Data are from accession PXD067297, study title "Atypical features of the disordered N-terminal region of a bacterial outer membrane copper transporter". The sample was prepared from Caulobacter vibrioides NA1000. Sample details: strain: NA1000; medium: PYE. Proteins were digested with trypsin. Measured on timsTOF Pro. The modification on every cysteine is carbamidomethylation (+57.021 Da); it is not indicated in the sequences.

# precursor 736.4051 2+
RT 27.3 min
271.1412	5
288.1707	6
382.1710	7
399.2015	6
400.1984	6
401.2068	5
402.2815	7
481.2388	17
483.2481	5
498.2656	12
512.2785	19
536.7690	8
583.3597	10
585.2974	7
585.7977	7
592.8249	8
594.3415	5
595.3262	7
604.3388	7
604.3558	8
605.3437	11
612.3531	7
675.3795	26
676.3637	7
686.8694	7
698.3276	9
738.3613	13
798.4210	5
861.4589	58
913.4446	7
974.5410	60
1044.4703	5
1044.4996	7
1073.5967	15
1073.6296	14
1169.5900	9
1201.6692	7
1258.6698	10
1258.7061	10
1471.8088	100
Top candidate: VNGQVIWASDVKR, 99%
Modifications: none
Precursor mass error: +0.9 ppm
Protein match: Parvulin-like PPIase (CCNA_03163, A0A0H3CAX1)
Organism: Caulobacter vibrioides
Residues the ladder does not order: S9-D10, K12-R13
Peak identities: [(271.1412, "b3"), (382.1710, "b4-17"), (399.2015, "b4"), (402.2815, "y3"), (481.2388, "b5-17"), (498.2656, "b5"), (592.8249, "y10-17^2"), (604.3388, "y5"), (675.3795, "y6"), (686.8694, "y12^2"), (861.4589, "y7"), (974.5410, "y8"), (1073.5967, "y9"), (1169.5900, "b11"), (1201.6692, "y10"), (1258.7061, "y11"), (1471.8088, "precursor")]